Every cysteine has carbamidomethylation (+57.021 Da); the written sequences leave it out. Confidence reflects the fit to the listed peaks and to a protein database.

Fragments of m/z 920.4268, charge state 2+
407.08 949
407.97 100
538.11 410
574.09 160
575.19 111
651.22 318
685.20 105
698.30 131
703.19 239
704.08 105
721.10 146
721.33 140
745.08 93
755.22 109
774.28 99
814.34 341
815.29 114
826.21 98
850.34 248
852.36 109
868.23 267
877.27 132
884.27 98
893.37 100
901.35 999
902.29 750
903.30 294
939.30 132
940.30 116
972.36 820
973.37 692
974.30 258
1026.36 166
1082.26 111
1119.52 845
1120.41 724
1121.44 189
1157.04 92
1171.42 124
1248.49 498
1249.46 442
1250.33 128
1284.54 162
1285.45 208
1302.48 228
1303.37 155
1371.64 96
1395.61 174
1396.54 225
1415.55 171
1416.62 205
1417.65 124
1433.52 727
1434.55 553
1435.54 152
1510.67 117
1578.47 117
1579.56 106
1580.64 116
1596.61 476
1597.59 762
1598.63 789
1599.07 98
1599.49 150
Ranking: {"EISDFEFASYLMYPK": "99%"}
Theoretical neutral mass: 1838.8437 Da; Share of listed intensity explained: 70%; Cleavages seen: 12 of 14; Residues the ladder does not order: E1-I2, P14-K15
Peak identities: 407.08 y3, 538.11 y4, 651.22 y5, 814.34 y6, 901.35 y7, 972.36 y8, 1119.52 y9, 1248.49 y10, 1395.61 y11, 698.30 y11^2, 1510.67 y12, 1597.59 y13, 721.10 b6, 868.23 b7, 939.30 b8, 1026.36 b9, 1302.48 b11, 1433.52 b12, 1596.61 b13, 884.27 y7-NH3, 574.09 b5-H2O, 703.19 b6-H2O, 850.34 b7-H2O, 1171.42 b10-H2O, 1284.54 b11-H2O, 1415.55 b12-H2O, 407.97 y3 13C, 704.08 b6-H2O 13C, 815.29 y6 13C, 1120.41 y9 13C, 1249.46 y10 13C, 1303.37 b11 13C, 1434.55 b12 13C, 1598.63 y13 13C

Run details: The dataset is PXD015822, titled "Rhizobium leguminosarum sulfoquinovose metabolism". The material is from Rhizobium cf. leguminosarum. The sample: material: whole cell lysate; treatment: sulfoquinovose. The peptides come from proteins digested with trypsin. Instrument: LTQ Orbitrap Elite, CID. Low-resolution MS/MS; allow 0.5 m/z on fragment masses.